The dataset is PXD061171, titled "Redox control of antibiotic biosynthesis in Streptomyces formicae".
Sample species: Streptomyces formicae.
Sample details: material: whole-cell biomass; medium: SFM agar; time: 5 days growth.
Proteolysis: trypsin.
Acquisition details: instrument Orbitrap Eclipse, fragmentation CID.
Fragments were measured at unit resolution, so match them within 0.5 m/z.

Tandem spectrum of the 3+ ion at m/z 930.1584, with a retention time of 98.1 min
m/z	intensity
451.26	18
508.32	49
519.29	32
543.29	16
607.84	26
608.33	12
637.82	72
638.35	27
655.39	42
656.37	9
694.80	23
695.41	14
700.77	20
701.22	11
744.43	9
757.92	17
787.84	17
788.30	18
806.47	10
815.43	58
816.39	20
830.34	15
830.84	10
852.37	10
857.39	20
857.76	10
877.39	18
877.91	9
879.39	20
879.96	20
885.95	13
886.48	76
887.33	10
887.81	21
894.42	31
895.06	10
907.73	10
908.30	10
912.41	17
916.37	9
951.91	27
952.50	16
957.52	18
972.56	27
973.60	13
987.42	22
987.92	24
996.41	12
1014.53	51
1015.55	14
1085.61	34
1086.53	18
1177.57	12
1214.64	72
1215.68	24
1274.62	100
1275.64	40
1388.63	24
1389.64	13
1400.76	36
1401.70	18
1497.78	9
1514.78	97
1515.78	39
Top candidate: [+304.2071]-TLPGALDIEWNPYGAAC[+57.0215]FGK[+304.2071]
Confidence in the match: 0.99
Molecular formula: C116[13C]14H196N26[15N]4O35S
Theoretical neutral mass: 2787.4551 Da
Mass error: -0.6 ppm
Backbone bonds with an ion: 16 of 19
Protein's organism: Streptomyces formicae
Measured neutral mass: 2787.453 Da
Stretches of unproven order: T1-L2, P3-A5
Annotated peaks:
- 451.26: y1
- 508.32: y2
- 655.39: y3
- 815.43: y4
- 886.48: y5
- 957.52: y6
- 1014.53: y7
- 1177.57: y8
- 1274.62: y9
- 637.82: y9^2
- 1388.63: y10
- 694.80: y10^2
- 787.84: y11^2
- 852.37: y12^2
- 519.29: b2
- 744.43: b5
- 857.39: b6
- 972.56: b7
- 1085.61: b8
- 1214.64: b9
- 1400.76: b10
- 701.22: b10^2
- 1514.78: b11
- 757.92: b11^2
- 806.47: b12^2
- 887.81: b13^2
- 916.37: b14^2
- 951.91: b15^2
- 987.42: b16^2
- 1497.78: b11-NH3
- 656.37: y3 isotope
- 816.39: y4 isotope
- 887.33: y5 isotope
- 973.60: b7 isotope
- 1015.55: y7 isotope
- 1086.53: b8 isotope
- 1215.68: b9 isotope
- 1275.64: y9 isotope
- 1389.64: y10 isotope
- 1401.70: b10 isotope
- 1515.78: b11 isotope